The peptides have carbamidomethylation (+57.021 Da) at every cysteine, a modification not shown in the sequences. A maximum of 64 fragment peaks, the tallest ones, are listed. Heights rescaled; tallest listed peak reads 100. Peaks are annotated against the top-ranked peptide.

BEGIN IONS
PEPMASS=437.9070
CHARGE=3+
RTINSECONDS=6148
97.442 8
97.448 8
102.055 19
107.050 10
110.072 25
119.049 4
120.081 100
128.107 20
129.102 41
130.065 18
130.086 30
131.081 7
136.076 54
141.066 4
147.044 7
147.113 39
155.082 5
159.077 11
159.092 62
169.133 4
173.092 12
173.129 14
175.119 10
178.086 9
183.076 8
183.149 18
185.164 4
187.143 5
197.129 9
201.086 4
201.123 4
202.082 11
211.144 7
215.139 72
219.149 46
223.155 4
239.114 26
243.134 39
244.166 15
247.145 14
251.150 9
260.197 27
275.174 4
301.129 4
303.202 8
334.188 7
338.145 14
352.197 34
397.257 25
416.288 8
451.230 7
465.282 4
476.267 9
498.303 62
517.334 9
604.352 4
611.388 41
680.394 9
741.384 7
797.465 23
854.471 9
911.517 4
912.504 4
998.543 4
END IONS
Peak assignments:
147.11  y1 +K
260.20  y2 +I
397.26  y3 +H
498.30  y4 +T
611.39  y5 +L
797.47  y6 +W
911.52  y7 +N
998.54  y8 +S
243.13  b2 +LE
129.10  y1-H2O
130.09  y1-NH3
215.14  a2
334.19  LTH-H2O internal
352.20  LTH internal
465.28  LTHI internal
102.06  Imm-E
110.07  Imm-H
159.09  Imm-W
Proposed peptide: LEASNWLTHIK (0.99)
PTMs: none
Formula: C60H94N16O17
Monoisotopic mass: 1310.6983 Da
Mass error: +0.7 ppm
Intensity explained: 49%
Protein: Myotubularin-related protein 9 (Mtmr9, Q9Z2D0)
Neutral mass: 1310.699 Da
Residues the ladder does not order: L1-E2

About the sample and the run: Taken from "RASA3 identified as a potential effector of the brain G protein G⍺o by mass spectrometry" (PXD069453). Sample species: Mus musculus. The sample: material: whole brain lysate immunoprecipitate; treatment: control IgG IP; extract: gel plug in-gel tryptic digest. Proteolytic enzyme: trypsin. Spectra from Q Exactive Plus, fragmentation method HCD.